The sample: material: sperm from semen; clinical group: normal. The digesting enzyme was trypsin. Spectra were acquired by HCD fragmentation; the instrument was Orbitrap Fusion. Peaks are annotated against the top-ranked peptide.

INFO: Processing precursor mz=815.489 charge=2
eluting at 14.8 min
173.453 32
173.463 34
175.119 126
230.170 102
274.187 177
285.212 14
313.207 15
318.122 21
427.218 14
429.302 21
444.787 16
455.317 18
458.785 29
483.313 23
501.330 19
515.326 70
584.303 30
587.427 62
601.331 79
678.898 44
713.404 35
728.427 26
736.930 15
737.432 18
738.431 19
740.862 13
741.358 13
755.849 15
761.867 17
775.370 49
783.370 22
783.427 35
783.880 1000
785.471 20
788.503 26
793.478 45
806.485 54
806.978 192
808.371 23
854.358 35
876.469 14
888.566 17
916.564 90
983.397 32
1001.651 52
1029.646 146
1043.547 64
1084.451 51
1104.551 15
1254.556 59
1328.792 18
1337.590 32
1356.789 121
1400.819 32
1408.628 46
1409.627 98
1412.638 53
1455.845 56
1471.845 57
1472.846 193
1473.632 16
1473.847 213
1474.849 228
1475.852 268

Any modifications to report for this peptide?
Yes, the peptide has a TMT 6/10/11-plex tag on the N-terminus and a TMT 6/10/11-plex tag on K1.

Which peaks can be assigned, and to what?
175.12 → y1 +R
274.19 → y2 +V
601.33 → y5 +PTE
1043.55 → y9
587.43 → b1 +[TMT6plex]-K[TMT6plex]
788.50 → b3 +SN
916.56 → b4 +Q
1029.65 → b5 +I
515.33 → b5²⁺
1356.79 → b8 +PTE
678.90 → b8²⁺
1455.85 → b9 +V
728.43 → b9²⁺
584.30 → y5-NH3
888.57 → a4
1001.65 → a5
1328.79 → a8
806.49 → precursor-H2O²⁺
806.98 → precursor-NH3²⁺
427.22 → internal-PTEV
230.17 → cleaved tag

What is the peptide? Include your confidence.
- [TMT6plex]-K[TMT6plex]SNQIPTEVR (0.99)
Probably co-isolated: [TMT6plex]-M[Oxidation]GITEYNNQC[Carbamidomethyl]R [z=2] - y6 854.36, y7 983.40, y8 1084.45, y10 1254.56